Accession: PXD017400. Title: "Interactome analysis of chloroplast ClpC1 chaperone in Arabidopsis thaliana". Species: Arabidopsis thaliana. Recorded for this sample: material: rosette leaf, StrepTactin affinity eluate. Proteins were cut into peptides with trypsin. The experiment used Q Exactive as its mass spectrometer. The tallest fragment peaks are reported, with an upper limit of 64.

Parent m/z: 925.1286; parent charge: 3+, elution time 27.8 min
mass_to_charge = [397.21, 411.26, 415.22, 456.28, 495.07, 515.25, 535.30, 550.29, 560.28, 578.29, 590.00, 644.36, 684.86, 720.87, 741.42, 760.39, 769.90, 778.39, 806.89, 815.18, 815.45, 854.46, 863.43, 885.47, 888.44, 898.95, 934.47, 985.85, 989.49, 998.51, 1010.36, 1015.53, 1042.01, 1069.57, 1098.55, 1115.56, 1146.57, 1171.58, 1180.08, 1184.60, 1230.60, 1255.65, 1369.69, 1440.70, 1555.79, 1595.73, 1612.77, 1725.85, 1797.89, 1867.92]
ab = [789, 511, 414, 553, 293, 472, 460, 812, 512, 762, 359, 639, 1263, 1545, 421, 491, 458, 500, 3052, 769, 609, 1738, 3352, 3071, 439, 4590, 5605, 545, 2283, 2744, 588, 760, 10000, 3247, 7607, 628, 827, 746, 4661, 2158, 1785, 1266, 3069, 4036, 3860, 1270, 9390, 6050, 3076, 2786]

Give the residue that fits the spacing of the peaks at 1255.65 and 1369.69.
The gap is 114.04, which matches asparagine (N), residue mass 114.04.

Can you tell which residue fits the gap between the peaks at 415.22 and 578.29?
Taking the difference yields 163.07, in agreement with tyrosine (Y), residue mass 163.06.

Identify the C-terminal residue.
Lysine (K)

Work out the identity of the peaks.
885.47 y8
1069.57 y10 +AI
535.30 y10++
1184.60 y11 +D
1255.65 y12 +A
1369.69 y13 +N
1440.70 y14 +A
720.87 y14++
1612.77 y16 +GD
806.89 y16++
1725.85 y17 +L
863.43 y17++
898.95 y18++ +A
1867.92 y19 +A
934.47 y19++
998.51 y20++ +Q
1042.01 y21++ +S
1098.55 y22++ +L
1180.08 y23++ +Y
1230.60 y24++ +T
415.22 b4
578.29 b5 +Y
778.39 b7 +LS
1595.73 y16-NH3
989.49 y20-H2O++
1171.58 y23-NH3++
397.21 b4-H2O
560.28 b5-H2O
760.39 b7-H2O
888.44 b8-H2O
550.29 a5

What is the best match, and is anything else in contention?
LAETYLSQAALGDANADAIGRGTFYGK
Posterior probability: 0.99

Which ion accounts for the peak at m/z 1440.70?
Ion y14 is the peak at m/z 1440.70: the last 14 residues (ANADAIGRGTFYGK), charge 1+.

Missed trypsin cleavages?
Number missed: 1, directly after R21.